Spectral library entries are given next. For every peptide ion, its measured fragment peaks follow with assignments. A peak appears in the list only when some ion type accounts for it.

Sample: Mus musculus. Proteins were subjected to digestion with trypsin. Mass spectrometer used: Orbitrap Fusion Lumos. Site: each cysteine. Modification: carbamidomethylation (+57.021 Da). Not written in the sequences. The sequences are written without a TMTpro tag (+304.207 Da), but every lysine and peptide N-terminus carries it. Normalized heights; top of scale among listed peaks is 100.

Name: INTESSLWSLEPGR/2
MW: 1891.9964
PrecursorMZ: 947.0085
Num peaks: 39
112.088 5 imm(R-NH3)
155.083 5 internal PG
158.094 4 y1-NH3
159.093 11 imm(W)
175.120 25 y1
215.116 5 y2-NH3
216.098 3 internal NT
305.215 27 cleaved tag
311.184 3 y3-H2O
312.168 28 y3-NH3
329.195 100 y3
390.306 24 a1
418.300 30 b1
440.226 4 y4-H2O
458.239 8 y4
532.341 11 b2
571.321 7 y5
633.392 6 b3
658.351 13 y6
762.431 10 b4
827.419 3 y7-NH3
844.431 15 y7
849.473 7 b5
918.479 9 b6-H2O
936.500 15 b6
938.504 4 precursor-NH3(2+)
957.518 8 y8
1031.570 6 b7-H2O
1044.558 7 y9
1049.583 16 b7
1131.586 24 y10
1235.669 5 b8
1242.611 3 y11-H2O
1260.620 7 y11
1304.679 4 b9-H2O
1361.687 10 y12
1458.701 7 y13-NH3
1475.720 26 y13
1718.901 6 b13
Certainty: very high

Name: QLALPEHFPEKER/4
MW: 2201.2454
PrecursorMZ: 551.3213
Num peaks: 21
110.072 100 imm(H)
120.082 23 imm(F)
175.120 27 y1
199.109 15 internal PE-CO
227.104 11 internal PE
249.100 6 internal EH-H2O
267.108 6 internal EH
305.216 19 cleaved tag
364.162 13 internal PEH
433.276 84 b1
481.788 24 y5(2+)
518.367 7 a2
546.359 80 b2
555.324 17 y6(2+)
589.401 7 a3
617.399 83 b3
623.854 16 y7(2+)
730.482 23 b4
736.898 17 y9(2+)
962.568 33 y5
1109.635 12 y6
Certainty: very high